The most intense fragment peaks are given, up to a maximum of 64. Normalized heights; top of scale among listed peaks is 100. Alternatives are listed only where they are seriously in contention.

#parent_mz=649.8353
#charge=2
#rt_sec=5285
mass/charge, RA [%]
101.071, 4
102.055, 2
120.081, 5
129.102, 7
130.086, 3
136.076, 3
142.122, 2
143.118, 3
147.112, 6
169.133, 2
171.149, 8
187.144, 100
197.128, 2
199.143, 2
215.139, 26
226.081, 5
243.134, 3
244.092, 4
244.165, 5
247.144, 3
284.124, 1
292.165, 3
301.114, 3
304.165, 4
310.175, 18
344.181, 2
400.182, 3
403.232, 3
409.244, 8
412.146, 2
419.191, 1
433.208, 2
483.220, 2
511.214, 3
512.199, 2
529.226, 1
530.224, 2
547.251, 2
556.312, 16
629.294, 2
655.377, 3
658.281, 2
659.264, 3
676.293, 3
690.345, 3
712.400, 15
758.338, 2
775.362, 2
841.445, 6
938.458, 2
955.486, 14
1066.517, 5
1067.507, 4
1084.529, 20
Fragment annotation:
102.055	immonium E
120.081	immonium F
129.102	y1-H2O
130.086	y1-NH3
136.076	immonium Y
147.112	y1
187.144	a2
197.128	b2-H2O
215.139	b2
226.081	internal EN-H2O
243.134	internal LE
244.092	internal EN
247.144	internal VF
292.165	y2-H2O
301.114	internal NEG
304.165	internal GVF
310.175	y2
344.181	b3
400.182	internal NEGV
403.232	internal GVFV
409.244	y3
433.208	internal EGVF
556.312	y4
655.377	y5
712.400	y6
841.445	y7
938.458	y8-NH3
955.486	y8
1066.517	y9-H2O
1067.507	y9-NH3
1084.529	y9
Putative peptide: TLENEGVFVYK - 0.99
Error: +0.5 ppm
Backbone bonds with an ion: 9 of 10
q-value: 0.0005
Neutral mass: 1297.656 Da

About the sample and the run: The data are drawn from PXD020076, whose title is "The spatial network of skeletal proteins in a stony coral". Biological source: Stylophora pistillata. The sample: material: skeleton (cleaned skeletal powder); treatment: BS3 cross-linking; extract: EDTA-soluble skeletal organic matrix. The digestion used trypsin. Instrument | Q Exactive HF.